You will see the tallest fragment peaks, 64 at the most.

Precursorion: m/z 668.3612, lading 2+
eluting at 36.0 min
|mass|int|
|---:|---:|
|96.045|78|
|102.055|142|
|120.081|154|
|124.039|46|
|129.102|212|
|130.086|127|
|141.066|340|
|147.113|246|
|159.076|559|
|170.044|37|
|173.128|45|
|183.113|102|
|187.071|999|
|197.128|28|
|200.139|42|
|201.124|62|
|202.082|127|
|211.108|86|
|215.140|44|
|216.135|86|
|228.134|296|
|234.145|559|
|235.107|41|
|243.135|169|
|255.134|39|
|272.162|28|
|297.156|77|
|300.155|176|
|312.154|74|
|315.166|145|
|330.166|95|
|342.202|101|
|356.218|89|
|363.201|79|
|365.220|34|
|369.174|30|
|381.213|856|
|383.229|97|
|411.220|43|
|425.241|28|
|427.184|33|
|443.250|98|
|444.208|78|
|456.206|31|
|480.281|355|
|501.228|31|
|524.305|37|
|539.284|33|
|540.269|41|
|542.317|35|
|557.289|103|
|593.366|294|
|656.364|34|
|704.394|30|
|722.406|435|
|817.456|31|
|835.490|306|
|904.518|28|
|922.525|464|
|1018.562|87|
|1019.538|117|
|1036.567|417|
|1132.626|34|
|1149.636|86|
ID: GELNSLELVFSK (high, 99%)
Formula: C60H98N14O20; Theoretical neutral mass: 1334.7082 Da; Precursor mass error: -0.3 ppm; Matched intensity: 86%; Bonds covered: 10 of 11; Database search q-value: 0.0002; Protein: Phosphoribosylamine--glycine ligase (purD, A0AAW9KC97); Location: 313-324; Species: Helicobacter pylori; Neutral mass: 1334.708 Da; Residues whose order the peaks leave open: G1-E2
Ions assigned: 102.055 (immonium E), 120.081 (immonium F), 129.102 (y1-H2O), 130.086 (y1-NH3), 147.113 (y1), 159.076 (a2), 173.128 (int(SL-CO)), 183.113 (int(SL-H2O)), 187.071 (b2), 200.139 (int(LN-CO)), 201.124 (int(SL)), 202.082 (int(NS)), 215.140 (int(EL-CO)), 216.135 (y2-H2O), 228.134 (int(LN)), 234.145 (y2), 235.107 (int(FS)), 243.135 (int(EL)), 272.162 (a3), 297.156 (int(LNS-H2O)), 300.155 (b3), 312.154 (int(SLE-H2O)), 315.166 (int(LNS)), 330.166 (int(SLE)), 342.202 (int(ELV)), 356.218 (int(LEL)), 363.201 (y3-H2O), 381.213 (y3), 443.250 (int(SLEL)), 444.208 (int(ELNS)), 480.281 (y4), 501.228 (b5), 593.366 (y5), 704.394 (y6-H2O), 722.406 (y6), 835.490 (y7), 904.518 (y8-H2O), 922.525 (y8), 1018.562 (y9-H2O), 1019.538 (y9-NH3), 1036.567 (y9), 1132.626 (y10-NH3)

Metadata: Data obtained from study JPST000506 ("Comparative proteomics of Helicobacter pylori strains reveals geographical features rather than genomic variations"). Protease for the digest: trypsin.